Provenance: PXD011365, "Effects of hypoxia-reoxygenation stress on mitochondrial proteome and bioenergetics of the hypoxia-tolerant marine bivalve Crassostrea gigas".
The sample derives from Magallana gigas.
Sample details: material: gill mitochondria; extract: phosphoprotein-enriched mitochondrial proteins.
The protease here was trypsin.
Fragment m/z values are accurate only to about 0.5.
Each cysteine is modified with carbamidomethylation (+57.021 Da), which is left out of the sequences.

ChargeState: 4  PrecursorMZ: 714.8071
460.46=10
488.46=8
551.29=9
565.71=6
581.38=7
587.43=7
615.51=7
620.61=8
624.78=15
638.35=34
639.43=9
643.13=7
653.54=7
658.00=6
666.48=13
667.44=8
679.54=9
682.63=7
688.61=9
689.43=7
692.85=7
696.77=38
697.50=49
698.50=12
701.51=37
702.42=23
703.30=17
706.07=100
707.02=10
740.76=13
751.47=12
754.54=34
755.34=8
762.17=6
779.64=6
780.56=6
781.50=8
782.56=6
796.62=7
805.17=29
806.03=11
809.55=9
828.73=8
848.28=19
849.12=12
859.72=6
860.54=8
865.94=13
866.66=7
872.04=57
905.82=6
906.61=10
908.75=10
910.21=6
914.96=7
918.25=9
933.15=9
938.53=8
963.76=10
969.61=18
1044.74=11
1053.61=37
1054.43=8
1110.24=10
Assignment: N[Deamidated]EEKAENDDDSTDSTREPAISNFDR (prob. 0.65); NEEKAEN[Deamidated]DDDSTDSTREPAISNFDR (prob. 0.25)
The doubt is over which residue is modified.
Assignments for the leading candidate: y12^2+ at 696.77, b19^2+ at 1053.61, y13^2+ at 754.54, y5 at 638.35, y14^2+ at 805.17, b17^2+ at 969.61, b11^2+ at 624.78, b12-H2O^2+ at 666.48, y6 at 751.47, y17^2+ at 963.76, b20^2+ at 1110.24, y8^2+ at 460.46, y5 13C at 639.43, y4 at 551.29, b10^2+ at 581.38, y11^2+ at 653.54